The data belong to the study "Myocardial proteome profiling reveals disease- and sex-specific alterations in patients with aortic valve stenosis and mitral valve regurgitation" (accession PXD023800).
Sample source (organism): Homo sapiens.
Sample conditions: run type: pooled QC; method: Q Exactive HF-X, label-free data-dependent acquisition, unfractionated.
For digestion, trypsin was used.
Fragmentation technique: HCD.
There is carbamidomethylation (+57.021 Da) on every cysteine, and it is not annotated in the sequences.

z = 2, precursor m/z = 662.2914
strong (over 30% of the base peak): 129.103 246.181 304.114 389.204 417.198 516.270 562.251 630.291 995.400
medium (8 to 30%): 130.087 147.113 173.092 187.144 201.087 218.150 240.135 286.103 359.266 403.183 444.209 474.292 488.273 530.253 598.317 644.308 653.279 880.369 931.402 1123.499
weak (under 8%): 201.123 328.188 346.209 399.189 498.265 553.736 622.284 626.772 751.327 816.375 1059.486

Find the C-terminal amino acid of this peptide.
K = lysine.

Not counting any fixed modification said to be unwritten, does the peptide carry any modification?
Yes. Reportable: oxidation on M7.

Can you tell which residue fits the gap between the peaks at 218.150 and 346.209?
Taking the difference yields 128.059, in agreement with glutamine (Q), residue mass 128.059.

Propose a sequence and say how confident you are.
1) AEKDEEM[Oxidation]EQAK (0.99)

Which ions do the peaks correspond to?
{"129.103": "y1-H2O", "130.087": "y1-NH3", "147.113": "y1", "173.092": "a2", "201.087": "b2", "201.123": "y2-NH3", "218.150": "y2", "346.209": "y3", "444.209": "b4", "530.253": "y9-CH4SO^2", "553.736": "y9-NH3^2", "562.251": "y9^2", "622.284": "y5", "626.772": "y10^2", "630.291": "precursor-CH4SO^2", "653.279": "precursor-H2O^2", "751.327": "y6", "816.375": "y7-CH4SO", "880.369": "y7", "931.402": "y8-CH4SO", "995.400": "y8", "1123.499": "y9"}

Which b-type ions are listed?
b2 and b4.